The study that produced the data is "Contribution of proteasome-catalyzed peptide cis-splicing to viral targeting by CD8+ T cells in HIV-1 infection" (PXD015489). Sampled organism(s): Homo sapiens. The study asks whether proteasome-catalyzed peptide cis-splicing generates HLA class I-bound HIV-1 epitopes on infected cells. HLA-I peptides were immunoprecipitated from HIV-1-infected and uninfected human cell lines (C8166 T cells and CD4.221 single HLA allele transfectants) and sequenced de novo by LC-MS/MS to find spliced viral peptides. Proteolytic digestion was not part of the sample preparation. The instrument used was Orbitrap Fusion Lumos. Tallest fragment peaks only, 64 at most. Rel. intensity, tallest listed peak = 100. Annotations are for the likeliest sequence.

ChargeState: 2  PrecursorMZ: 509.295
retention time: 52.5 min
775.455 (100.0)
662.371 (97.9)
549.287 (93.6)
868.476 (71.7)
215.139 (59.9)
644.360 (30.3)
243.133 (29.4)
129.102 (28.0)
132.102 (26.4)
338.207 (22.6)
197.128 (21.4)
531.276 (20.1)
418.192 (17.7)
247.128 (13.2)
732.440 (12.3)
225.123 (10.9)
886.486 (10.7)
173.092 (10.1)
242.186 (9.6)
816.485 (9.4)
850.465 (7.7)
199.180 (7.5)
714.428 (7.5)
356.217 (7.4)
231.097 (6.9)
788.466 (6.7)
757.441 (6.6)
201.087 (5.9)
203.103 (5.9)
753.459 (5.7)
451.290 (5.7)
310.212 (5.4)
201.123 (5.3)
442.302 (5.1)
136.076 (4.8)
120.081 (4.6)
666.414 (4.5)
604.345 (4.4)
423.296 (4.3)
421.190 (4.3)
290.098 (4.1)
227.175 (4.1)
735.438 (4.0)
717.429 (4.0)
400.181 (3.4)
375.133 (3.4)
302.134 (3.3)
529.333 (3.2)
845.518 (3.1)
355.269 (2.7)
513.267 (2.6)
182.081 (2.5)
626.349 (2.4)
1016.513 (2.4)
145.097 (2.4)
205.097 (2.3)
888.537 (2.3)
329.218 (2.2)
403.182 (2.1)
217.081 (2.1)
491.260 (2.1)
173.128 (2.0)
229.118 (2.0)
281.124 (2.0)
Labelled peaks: {"y(1) +L": 132.10, "y(2) +D": 247.13, "y(4) +SS": 421.19, "y(5) +K": 549.29, "y(6) +L": 662.37, "y(7) +L": 775.46, "y(8) +L": 888.54, "b(2) +EL": 243.13, "b(3) +L": 356.22, "b(8)": 886.49, "y(2)-H2O": 229.12, "y(4)-H2O": 403.18, "y(5)-H2O": 531.28, "y(6)-H2O": 644.36, "y(7)-H2O": 757.44, "b(2)-H2O": 225.12, "b(3)-H2O": 338.21, "b(4)-H2O": 451.29, "b(6)-H2O": 666.41, "b(8)-H2O": 868.48, "a(2)": 215.14, "int LL-CO": 199.18, "int LL": 227.18, "int LK": 242.19, "int SSD": 290.10, "int LKS": 329.22, "int LLK": 355.27, "int KSSD": 418.19, "int LLKS": 442.30}
Proposed peptide: ELLLKSSDL
Certainty: secure, 99%
Calculated mass: 1016.5754 Da
Share of listed intensity explained: 77%
From protein: Mediator of RNA polymerase II transcription subunit 12 (MED12, Q93074)
Position in protein: 906-914
Taxon: Homo sapiens
Residues the ladder does not order: none